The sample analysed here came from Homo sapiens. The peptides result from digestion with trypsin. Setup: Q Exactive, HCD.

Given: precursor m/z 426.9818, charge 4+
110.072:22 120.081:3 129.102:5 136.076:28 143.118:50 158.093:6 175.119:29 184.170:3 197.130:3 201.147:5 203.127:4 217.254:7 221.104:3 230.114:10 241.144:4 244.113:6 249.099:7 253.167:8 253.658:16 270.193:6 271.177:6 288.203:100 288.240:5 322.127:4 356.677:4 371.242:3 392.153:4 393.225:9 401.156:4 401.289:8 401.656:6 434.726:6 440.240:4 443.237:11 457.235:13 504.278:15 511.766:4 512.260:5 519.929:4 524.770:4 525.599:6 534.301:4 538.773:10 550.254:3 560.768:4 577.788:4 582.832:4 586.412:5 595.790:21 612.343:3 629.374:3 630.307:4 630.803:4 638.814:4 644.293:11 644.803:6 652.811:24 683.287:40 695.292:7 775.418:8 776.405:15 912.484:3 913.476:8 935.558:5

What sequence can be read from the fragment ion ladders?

The 4+ precursor ion, m/z 426.9818, has neutral mass 1703.898 Da.

The y-ion series, read from the C-terminus, with a start of 19.018 (water plus a proton):
y1 175.119: +156.101 = R
y2 288.203: +113.084 = L/I
y3 401.289: +113.086 = L/I
y5 629.374: +228.085 = a gap, perhaps M + P, or N + N
Last y ion to whole peptide (MH+): 1075.53 = a gap, left open

Start at 1.007 (a proton) and follow the b series from the N-terminus:
b2 270.193: +269.186 = a gap, perhaps L/I + R
b3 371.242: +101.049 = T
b4 534.301: +163.059 = Y
b6 776.405: +242.104 = a gap, perhaps N + Q
b7 913.476: +137.071 = H

Given the precursor mass, the b ion at 913.476 and the y ion at 629.374 break bonds that are 163.06 apart: Y

Reading, N- to C-terminus: <269.186>TY<242.104>HY<228.085>LLR (unresolved stretches are given as masses). Mass does not tell L from I, so L stands for either.

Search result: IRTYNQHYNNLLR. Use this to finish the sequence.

IR accounts for the 269.186 gap (calc. 269.185).
NQ accounts for the 242.104 gap (calc. 242.102).
NN accounts for the 228.085 gap (calc. 228.086).
The peptide's calculated mass is 1703.886 Da.

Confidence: very high
Peak assignments:
| m/z | ion |
|---|---|
| 110.07 | Imm-H |
| 136.08 | Imm-Y |
| 158.09 | y1-NH3 |
| 175.12 | y1 |
| 201.15 | y3^2 |
| 253.17 | b2-NH3 |
| 270.19 | b2 |
| 271.18 | y2-NH3 |
| 288.20 | y2 |
| 371.24 | b3 |
| 401.29 | y3 |
| 457.24 | b7^2 |
| 534.30 | b4 |
| 538.77 | b8^2 |
| 577.79 | y9-NH3^2 |
| 595.79 | b9^2 |
| 612.34 | y5-NH3 |
| 629.37 | y5 |
| 644.29 | b10-NH3^2 |
| 652.81 | b10^2 |
| 775.42 | y6-NH3 |
| 776.41 | b6 |
| 913.48 | b7 |